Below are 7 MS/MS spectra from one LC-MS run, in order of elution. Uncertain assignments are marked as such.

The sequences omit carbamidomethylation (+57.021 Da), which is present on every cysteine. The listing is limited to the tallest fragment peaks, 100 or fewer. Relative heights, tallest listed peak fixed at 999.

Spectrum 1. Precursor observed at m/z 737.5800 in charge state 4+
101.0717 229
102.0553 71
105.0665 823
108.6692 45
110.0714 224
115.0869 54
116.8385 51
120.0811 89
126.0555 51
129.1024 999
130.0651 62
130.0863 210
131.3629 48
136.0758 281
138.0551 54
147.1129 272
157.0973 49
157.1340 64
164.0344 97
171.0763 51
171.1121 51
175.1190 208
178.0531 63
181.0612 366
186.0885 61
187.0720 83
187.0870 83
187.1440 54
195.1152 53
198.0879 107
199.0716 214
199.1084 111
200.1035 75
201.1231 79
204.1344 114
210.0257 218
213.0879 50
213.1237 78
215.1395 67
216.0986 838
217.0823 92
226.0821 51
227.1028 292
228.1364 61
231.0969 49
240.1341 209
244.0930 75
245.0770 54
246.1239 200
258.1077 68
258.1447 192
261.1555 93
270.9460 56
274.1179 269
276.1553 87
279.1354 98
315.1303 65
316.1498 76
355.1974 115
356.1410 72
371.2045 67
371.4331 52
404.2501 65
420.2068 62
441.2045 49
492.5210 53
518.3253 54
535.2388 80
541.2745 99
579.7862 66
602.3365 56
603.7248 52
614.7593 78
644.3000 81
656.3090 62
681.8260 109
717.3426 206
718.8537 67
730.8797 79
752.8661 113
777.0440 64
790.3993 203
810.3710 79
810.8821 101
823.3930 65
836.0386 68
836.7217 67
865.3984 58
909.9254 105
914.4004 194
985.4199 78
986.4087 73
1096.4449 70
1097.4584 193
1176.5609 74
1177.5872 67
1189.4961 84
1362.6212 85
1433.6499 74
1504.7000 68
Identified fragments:
* 147.1129 = y1+ +K
* 276.1553 = y2+ +E
* 404.2501 = y3+ +K
* 790.3993 = y6+ +EQE
* 1176.5609 = y9+ +EEK
* 1362.6212 = y11+ +GE
* 681.8260 = y11++
* 1433.6499 = y12+ +A
* 717.3426 = y12++
* 1504.7000 = y13+ +A
* 752.8661 = y13++
* 810.3710 = y14++ +D
* 909.9254 = y16++ +AQ
* 1189.4961 = y20++
* 836.0386 = y21+++ +K
* 216.0986 = b2+ +SQ
* 129.1024 = y1-H2O+
* 130.0863 = y1-NH3+
* 258.1447 = y2-H2O+
* 579.7862 = y9-H2O++
* 644.3000 = y10-H2O++
* 865.3984 = y15-H2O++
* 198.0879 = b2-H2O+
* 199.0716 = b2-NH3+
* 200.1035 = internal AAG
* 258.1077 = internal DAA
* 315.1303 = internal AQD
* 355.1974 = internal PEK
* 541.2745 = internal PEKW
* 101.0717 = imm. Q
* 102.0553 = imm. E
First choice: SQPEKWDEEAQDAAGEEEKEQEKEK (confident, 99%)
Elemental formula: C122H187N33O52
Theoretical neutral mass: 2946.3003 Da
Observed mass: 2946.291 Da

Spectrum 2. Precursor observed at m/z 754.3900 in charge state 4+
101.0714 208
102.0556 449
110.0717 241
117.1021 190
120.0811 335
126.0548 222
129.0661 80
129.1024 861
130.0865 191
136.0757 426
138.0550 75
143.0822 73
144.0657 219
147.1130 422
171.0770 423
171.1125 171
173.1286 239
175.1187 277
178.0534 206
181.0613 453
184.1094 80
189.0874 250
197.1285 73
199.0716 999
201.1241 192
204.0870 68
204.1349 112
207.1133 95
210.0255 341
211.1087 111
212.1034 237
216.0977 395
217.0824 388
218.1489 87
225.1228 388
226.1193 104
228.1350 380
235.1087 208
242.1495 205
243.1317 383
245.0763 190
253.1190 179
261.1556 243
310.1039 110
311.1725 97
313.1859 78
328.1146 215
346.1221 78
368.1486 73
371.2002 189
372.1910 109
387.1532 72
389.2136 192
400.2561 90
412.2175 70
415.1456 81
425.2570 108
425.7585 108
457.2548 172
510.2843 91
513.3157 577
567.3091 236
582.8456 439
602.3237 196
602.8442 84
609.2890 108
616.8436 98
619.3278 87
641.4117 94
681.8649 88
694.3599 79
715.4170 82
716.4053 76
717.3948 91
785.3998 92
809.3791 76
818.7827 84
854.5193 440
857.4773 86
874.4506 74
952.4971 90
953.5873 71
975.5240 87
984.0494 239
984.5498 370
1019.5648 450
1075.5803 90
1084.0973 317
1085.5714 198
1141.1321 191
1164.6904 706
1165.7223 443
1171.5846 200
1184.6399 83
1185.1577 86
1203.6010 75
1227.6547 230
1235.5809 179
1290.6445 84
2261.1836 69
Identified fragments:
* 175.1187 = y1+ +R
* 513.3157 = y4+ +PLQ
* 641.4117 = y5+ +K
* 854.5193 = y7+ +VN
* 953.5873 = y8+ +V
* 1164.6904 = y10+ +PN
* 582.8456 = y10++
* 857.4773 = y16++
* 984.0494 = y18++ +PR
* 1019.5648 = y19++ +A
* 1084.0973 = y20++ +E
* 1227.6547 = y23++ +SSL
* 818.7827 = y23+++
* 217.0824 = b2+ +(+42.01)-SS
* 346.1221 = b3+ +E
* 975.5240 = y18-NH3++
* 1075.5803 = y20-NH3++
* 199.0716 = b2-H2O+
* 328.1146 = b3-H2O+
* 415.1456 = b4-H2O+
* 102.0556 = a1+
* 189.0874 = a2+
* 311.1725 = internal PNV
* 313.1859 = internal NVV
* 619.3278 = internal PRPGPN
* 101.0714 = imm. Q
* 984.5498 = y18++ 13C
First choice: (+42.01)-SSESQSSLEAPRPGPNPSPNVVNKPLQR (fairly confident, 90%)
Elemental formula: C127H208N40O45
Theoretical neutral mass: 3013.5217 Da
Observed mass: 3013.531 Da

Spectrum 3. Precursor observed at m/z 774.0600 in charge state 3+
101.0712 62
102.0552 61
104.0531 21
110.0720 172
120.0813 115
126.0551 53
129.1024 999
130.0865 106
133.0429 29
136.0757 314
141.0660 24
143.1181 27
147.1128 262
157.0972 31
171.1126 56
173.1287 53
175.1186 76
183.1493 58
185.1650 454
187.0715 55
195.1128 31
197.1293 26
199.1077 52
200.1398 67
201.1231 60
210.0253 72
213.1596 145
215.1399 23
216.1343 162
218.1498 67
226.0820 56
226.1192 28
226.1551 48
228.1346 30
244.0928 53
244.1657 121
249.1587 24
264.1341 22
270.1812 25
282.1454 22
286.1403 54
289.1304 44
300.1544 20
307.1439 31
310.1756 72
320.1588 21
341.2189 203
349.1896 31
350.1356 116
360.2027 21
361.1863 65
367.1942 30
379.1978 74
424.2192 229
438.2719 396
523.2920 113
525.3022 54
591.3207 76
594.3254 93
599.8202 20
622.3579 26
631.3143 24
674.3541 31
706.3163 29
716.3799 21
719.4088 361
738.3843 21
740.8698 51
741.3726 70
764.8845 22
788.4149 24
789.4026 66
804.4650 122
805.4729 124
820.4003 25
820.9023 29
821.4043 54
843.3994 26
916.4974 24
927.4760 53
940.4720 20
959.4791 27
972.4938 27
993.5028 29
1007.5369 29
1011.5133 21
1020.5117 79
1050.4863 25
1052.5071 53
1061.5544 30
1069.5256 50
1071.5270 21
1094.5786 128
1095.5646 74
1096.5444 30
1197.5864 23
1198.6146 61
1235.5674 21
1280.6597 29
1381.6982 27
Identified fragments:
* 147.1128 = y1+ +K
* 244.1657 = y2+ +P
* 341.2189 = y3+ +P
* 171.1126 = y3++
* 438.2719 = y4+ +P
* 525.3022 = y5+ +S
* 622.3579 = y6+ +P
* 719.4088 = y7+ +P
* 1007.5369 = y9+ +CK
* 1094.5786 = y10+ +S
* 1280.6597 = y12+ +SV
* 216.1343 = b2+ +SK
* 379.1978 = b3+ +Y
* 129.1024 = y1-H2O+
* 130.0865 = y1-NH3+
* 226.1551 = y2-H2O+
* 199.1077 = b2-NH3+
* 361.1863 = b3-H2O+
* 264.1341 = internal PPS-H2O
* 282.1454 = internal PPS
* 300.1544 = internal GIE
* 349.1896 = internal KYG
* 102.0552 = imm. E
* 120.0813 = imm. F
* 133.0429 = imm. C(cam)
* 136.0757 = imm. Y
First choice: SKYGIENFTSVSCKPPSPPPK (confident, 99%)
Elemental formula: C104H162N26O32S
Theoretical neutral mass: 2319.1569 Da
Observed mass: 2319.158 Da

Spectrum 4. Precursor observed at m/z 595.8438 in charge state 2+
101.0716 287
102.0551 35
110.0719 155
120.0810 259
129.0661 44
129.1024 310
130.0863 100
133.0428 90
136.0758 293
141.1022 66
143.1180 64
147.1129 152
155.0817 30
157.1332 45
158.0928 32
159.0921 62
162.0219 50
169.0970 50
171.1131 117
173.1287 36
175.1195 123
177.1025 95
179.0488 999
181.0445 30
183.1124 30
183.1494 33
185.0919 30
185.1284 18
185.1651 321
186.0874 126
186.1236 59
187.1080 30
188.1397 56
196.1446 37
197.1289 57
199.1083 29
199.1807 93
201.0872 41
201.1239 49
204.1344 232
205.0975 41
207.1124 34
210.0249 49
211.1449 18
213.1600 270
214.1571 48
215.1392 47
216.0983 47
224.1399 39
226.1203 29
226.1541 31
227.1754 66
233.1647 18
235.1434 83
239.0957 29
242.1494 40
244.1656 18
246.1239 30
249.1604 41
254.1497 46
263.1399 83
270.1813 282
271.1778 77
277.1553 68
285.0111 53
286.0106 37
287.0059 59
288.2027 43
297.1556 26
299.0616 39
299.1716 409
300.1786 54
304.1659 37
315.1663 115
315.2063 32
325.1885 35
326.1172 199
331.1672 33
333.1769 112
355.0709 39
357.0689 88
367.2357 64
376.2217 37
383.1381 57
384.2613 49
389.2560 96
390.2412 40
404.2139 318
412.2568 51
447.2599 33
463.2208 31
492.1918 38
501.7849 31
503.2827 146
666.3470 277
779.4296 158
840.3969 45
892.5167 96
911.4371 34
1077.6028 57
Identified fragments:
* 147.1129 = y1+ +K
* 204.1344 = y2+ +G
* 333.1769 = y3+ +E
* 404.2139 = y4+ +A
* 503.2827 = y5+ +V
* 666.3470 = y6+ +Y
* 779.4296 = y7+ +I
* 892.5167 = y8+ +L
* 1077.6028 = y10+ +GQ
* 171.1131 = b2+ +IG
* 299.1716 = b3+ +Q
* 412.2568 = b4+ +L
* 129.1024 = y1-H2O+
* 130.0863 = y1-NH3+
* 186.1236 = y2-H2O+
* 187.1080 = y2-NH3+
* 315.1663 = y3-H2O+
* 501.7849 = y9-H2O++
* 143.1180 = a2+
* 271.1778 = a3+
* 384.2613 = a4+
* 376.2217 = internal IYV
* 390.2412 = internal LIY
* 447.2599 = internal IYVA
* 463.2208 = internal YVAE
* 101.0716 = imm. Q
* 102.0551 = imm. E
* 136.0758 = imm. Y
First choice: IGQLIYVAEGK (confident, 99%)
Elemental formula: C55H91N13O16
Theoretical neutral mass: 1189.6707 Da
Observed mass: 1189.673 Da

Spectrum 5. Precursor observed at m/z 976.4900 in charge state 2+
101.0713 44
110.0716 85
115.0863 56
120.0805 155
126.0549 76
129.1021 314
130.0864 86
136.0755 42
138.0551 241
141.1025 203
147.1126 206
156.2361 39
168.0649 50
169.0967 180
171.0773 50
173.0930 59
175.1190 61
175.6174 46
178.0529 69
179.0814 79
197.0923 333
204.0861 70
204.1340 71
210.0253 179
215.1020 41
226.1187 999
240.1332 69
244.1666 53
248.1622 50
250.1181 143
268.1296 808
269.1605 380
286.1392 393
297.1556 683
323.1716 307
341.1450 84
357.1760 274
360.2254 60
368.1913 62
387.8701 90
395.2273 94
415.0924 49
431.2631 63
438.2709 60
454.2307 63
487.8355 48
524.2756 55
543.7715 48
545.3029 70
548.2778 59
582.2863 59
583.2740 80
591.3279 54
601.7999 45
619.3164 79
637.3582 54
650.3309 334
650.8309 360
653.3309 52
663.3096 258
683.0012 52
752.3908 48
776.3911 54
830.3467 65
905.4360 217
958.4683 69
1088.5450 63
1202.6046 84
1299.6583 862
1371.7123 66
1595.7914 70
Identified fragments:
* 147.1126 = y1+ +K
* 248.1622 = y2+ +T
* 395.2273 = y3+ +F
* 524.2756 = y4+ +E
* 637.3582 = y5+ +L
* 752.3908 = y6+ +D
* 1202.6046 = y10+
* 601.7999 = y10++
* 1299.6583 = y11+ +P
* 650.3309 = y11++
* 1595.7914 = y15+
* 215.1020 = b2+ +(+42.01)-AT
* 286.1392 = b3+ +A
* 357.1760 = b4+ +A
* 454.2307 = b5+ +P
* 582.2863 = b7+ +AG
* 653.3309 = b8+ +A
* 129.1021 = y1-H2O+
* 130.0864 = y1-NH3+
* 197.0923 = b2-H2O+
* 268.1296 = b3-H2O+
* 958.4683 = b11-NH3+
* 226.1187 = internal PAG
* 240.1332 = internal AAP
* 297.1556 = internal APAG
* 323.1716 = internal PPQ
* 341.1450 = internal PQD
* 548.2778 = internal PPQPQ
* 583.2740 = internal PQDLE
* 663.3096 = internal PPQPQD
* 101.0713 = imm. Q
* 120.0805 = imm. F
* 650.8309 = y11++ 13C
First choice: (+42.01)-ATAAPAGAPPQPQDLEFTK (confident, 99%)
Elemental formula: C87H134N22O29
Theoretical neutral mass: 1950.9687 Da
Observed mass: 1950.965 Da

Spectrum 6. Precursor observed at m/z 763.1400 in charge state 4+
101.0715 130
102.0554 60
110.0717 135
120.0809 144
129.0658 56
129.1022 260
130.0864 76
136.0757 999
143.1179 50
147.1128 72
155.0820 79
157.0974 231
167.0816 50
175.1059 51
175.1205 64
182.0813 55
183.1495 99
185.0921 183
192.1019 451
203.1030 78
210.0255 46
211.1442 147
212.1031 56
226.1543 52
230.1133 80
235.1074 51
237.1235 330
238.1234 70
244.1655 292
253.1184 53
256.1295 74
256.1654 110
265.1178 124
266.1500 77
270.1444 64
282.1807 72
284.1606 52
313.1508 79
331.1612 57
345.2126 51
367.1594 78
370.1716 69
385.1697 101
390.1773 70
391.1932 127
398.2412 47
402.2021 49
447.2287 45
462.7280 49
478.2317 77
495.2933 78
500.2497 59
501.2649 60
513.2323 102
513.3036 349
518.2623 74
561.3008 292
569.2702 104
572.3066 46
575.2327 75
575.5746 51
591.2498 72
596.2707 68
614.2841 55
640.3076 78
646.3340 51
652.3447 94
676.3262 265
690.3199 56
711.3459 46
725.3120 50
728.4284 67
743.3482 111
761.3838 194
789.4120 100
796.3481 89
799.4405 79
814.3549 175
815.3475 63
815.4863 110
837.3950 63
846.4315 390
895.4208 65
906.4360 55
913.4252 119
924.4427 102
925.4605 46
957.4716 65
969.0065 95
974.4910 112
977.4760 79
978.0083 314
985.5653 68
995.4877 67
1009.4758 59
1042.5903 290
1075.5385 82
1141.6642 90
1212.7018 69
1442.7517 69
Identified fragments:
* 147.1128 = y1+ +K
* 244.1655 = y2+ +P
* 345.2126 = y3+ +T
* 513.3036 = y5+ +PA
* 728.4284 = y7+ +SK
* 985.5653 = y10+ +GLS
* 1042.5903 = y11+ +G
* 1141.6642 = y12+ +V
* 1212.7018 = y13+ +A
* 978.0083 = y20++
* 652.3447 = y20+++
* 203.1030 = b2+ +TT
* 331.1612 = b3+ +Q
* 478.2317 = b4+ +F
* 761.3838 = b7+ +PSV
* 924.4427 = b8+ +Y
* 995.4877 = b9+ +A
* 129.1022 = y1-H2O+
* 130.0864 = y1-NH3+
* 226.1543 = y2-H2O+
* 398.2412 = y4-H2O+
* 495.2933 = y5-H2O+
* 969.0065 = y20-H2O++
* 185.0921 = b2-H2O+
* 313.1508 = b3-H2O+
* 906.4360 = b8-H2O+
* 977.4760 = b9-H2O+
* 175.1059 = a2+
* 256.1295 = internal PGT
* 266.1500 = internal PSV-H2O
* 270.1444 = internal PAT
* 284.1606 = internal PSV
* 385.1697 = internal PGTE
* 513.2323 = internal PGTEQ
* 518.2623 = internal PSVYA
* 101.0715 = imm. Q
* 102.0554 = imm. E
* 120.0809 = imm. F
* 136.0757 = imm. Y
First choice: TTQFPSVYAVPGTEQTEAVGGLSSKPATPK picked at isotope +1 (leaning, 80%); or TTQFPSVYAVPGTEQ(+0.98)TEAVGGLSSKPATPK (doubtful, 10%)
A deamidated peptide is hard to tell from a heavier isotope of the unmodified one.
Observed mass: 3048.531 Da (M+1 peak)

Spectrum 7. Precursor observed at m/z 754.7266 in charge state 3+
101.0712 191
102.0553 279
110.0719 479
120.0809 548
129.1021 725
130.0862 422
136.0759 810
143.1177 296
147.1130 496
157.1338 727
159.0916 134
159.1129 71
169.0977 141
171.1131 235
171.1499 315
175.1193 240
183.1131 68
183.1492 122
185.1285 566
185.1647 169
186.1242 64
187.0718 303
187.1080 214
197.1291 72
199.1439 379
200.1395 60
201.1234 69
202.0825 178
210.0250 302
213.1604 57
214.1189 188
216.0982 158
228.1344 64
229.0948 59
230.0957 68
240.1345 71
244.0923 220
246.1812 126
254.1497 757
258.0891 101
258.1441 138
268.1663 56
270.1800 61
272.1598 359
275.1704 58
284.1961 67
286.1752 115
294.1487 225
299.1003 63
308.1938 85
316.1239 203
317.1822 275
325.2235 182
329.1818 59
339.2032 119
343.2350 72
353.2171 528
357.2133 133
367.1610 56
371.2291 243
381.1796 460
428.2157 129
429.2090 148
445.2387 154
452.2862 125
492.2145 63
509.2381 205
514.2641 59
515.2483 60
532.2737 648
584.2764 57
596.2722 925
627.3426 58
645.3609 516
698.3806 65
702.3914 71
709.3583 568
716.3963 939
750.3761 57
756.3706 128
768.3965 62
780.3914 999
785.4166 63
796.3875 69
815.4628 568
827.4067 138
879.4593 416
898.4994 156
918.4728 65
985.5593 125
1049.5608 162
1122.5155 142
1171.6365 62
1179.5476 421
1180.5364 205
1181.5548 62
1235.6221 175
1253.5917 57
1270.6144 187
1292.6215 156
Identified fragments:
* 147.1130 = y1+ +K
* 294.1487 = y2+ +M(+15.99)
* 381.1796 = y3+ +S
* 509.2381 = y4+ +Q
* 596.2722 = y5+ +S
* 709.3583 = y6+ +L
* 780.3914 = y7+ +A
* 879.4593 = y8+ +V
* 1049.5608 = y10+ +GL
* 1235.6221 = y12+ +GE
* 185.1285 = b2+ +AL
* 272.1598 = b3+ +S
* 371.2291 = b4+ +V
* 785.4166 = b8+
* 898.4994 = b9+ +I
* 1270.6144 = b13+
* 129.1021 = y1-H2O+
* 130.0862 = y1-NH3+
* 317.1822 = y3-CH4SO+
* 445.2387 = y4-CH4SO+
* 492.2145 = y4-NH3+
* 532.2737 = y5-CH4SO+
* 645.3609 = y6-CH4SO+
* 716.3963 = y7-CH4SO+
* 815.4628 = y8-CH4SO+
* 1171.6365 = y12-CH4SO+
* 254.1497 = b3-H2O+
* 353.2171 = b4-H2O+
* 452.2862 = b5-H2O+
* 768.3965 = b8-NH3+
* 1253.5917 = b13-NH3+
* 157.1338 = a2+
* 343.2350 = a4+
* 244.0923 = internal GEG
* 268.1663 = internal SVV-H2O
* 270.1800 = internal GLV
* 284.1961 = internal LVA
* 286.1752 = internal SVV
* 316.1239 = internal SNN
* 329.1818 = internal LSQ
* 429.2090 = internal SNNI
* 101.0712 = imm. Q
* 102.0553 = imm. E
First choice: ALSVVSNNIEGEGLVALSQSM(+15.99)K (confident, 99%)
Elemental formula: C95H164N26O35S
Theoretical neutral mass: 2261.1573 Da
Observed mass: 2261.158 Da

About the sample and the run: Taxonomy: Homo sapiens. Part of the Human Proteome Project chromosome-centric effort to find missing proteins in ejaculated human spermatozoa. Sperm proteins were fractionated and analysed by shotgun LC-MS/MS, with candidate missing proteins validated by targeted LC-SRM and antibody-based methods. enzyme=trypsin. These are HCD spectra.